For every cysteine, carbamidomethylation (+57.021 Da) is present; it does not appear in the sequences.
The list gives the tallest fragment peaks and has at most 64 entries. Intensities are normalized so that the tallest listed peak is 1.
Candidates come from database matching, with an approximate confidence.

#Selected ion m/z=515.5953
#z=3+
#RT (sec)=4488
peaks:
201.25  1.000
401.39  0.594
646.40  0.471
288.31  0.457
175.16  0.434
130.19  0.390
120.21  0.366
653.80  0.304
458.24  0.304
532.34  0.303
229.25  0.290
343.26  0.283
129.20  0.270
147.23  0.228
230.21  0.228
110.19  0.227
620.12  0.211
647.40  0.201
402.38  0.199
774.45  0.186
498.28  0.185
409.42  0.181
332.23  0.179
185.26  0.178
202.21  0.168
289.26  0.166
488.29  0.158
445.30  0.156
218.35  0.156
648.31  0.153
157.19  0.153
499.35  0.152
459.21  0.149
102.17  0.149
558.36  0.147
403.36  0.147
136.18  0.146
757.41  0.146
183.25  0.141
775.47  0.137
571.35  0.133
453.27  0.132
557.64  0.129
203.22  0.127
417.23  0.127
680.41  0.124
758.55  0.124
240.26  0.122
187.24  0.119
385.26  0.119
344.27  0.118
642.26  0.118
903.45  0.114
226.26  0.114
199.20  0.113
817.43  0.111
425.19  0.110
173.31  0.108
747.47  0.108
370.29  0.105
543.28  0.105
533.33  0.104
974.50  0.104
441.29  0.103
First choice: DLNDLAEQNMILR - 0.99
Precursor error: -1.5 ppm
Intensity explained: 46%
Backbone bonds with an ion: 11 of 12
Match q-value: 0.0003
Order taken from the database: D1-L2
Marked peaks:
| m/z | ion |
|---|---|
| 201.25 | a2+ or y3++ |
| 401.39 | y3+ |
| 646.40 | y5+ |
| 288.31 | y2+ |
| 175.16 | y1+ |
| 458.24 | b4+ |
| 532.34 | y4+ |
| 229.25 | b2+ |
| 343.26 | b3+ |
| 647.40 | y5+ 13C |
| 402.38 | y3+ 13C |
| 774.45 | y6+ |
| 498.28 | b9-H2O++ |
| 157.19 | y1-H2O+ |
| 757.41 | y6-NH3+ |
| 571.35 | b5+ |
| 903.45 | y7+ |
| 543.28 | a5+ |
| 533.33 | y4+ 13C |
| 974.50 | y8+ |
| 441.29 | b8-H2O++ or b4-NH3+ |

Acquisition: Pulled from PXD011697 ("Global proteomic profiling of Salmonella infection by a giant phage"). Sample conditions: organism: Salmonella enterica serovar Typhimurium; material: cells; medium: M9CA medium with glucose. Proteins were digested with trypsin. Instrument = Orbitrap Fusion Lumos. Fragments were measured at unit resolution, so match them within 0.5 m/z.